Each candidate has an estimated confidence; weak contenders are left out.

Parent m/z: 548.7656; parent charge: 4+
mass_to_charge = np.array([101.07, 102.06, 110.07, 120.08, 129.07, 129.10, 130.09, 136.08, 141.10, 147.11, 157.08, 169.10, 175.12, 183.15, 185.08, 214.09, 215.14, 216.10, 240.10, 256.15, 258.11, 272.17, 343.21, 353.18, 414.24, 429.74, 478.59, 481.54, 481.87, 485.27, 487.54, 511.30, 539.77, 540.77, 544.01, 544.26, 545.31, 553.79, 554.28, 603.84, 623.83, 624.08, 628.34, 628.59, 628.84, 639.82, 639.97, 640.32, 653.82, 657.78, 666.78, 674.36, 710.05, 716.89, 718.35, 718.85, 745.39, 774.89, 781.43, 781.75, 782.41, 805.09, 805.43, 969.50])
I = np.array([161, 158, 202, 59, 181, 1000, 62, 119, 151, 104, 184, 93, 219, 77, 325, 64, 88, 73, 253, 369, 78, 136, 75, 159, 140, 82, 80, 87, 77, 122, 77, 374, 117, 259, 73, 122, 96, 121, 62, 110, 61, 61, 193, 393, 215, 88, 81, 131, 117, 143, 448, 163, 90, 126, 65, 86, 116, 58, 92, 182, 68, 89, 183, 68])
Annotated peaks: 175.12: y1 | 272.17: y2 | 343.21: y3 | 414.24: y4 | 511.30: y5 | 256.15: y5++ | 969.50: y10 | 553.79: y11++ | 653.82: y13++ | 718.35: y14++ | 774.89: y15++ | 240.10: b2-NH3 | 101.07: a1 | 544.01: precursor-H2O++++ | 544.26: precursor-NH3++++ | 216.10: internal GTG | 102.06: imm. E | 110.07: imm. H
Ranking:
  QQQEELEAEHGTGDKPAAPR selected as M+1 (85%)
PTMs: none
Formula: C90H143N29O35
Calculated monoisotopic mass: 2190.0301 Da
Bonds covered: 10 of 19
Observed mass: 2191.033 Da (M+1 peak)
Order not shown by the fragments: Q1-E5, A8-E9, G11-K15

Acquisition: The origin of the sample is Homo sapiens. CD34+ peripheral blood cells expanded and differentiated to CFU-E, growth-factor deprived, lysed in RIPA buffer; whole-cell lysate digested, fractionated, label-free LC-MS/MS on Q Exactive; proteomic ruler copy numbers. Conditions of this sample: strain: primary erythroid progenitor (CFU-E) cells; material: whole cell lysate; clinical group: healthy donor; treatment: unstimulated, growth factor deprived; method: label-free LC-MS/MS, Q Exactive. For digestion, trypsin was used. For these spectra the fragmentation method was HCD.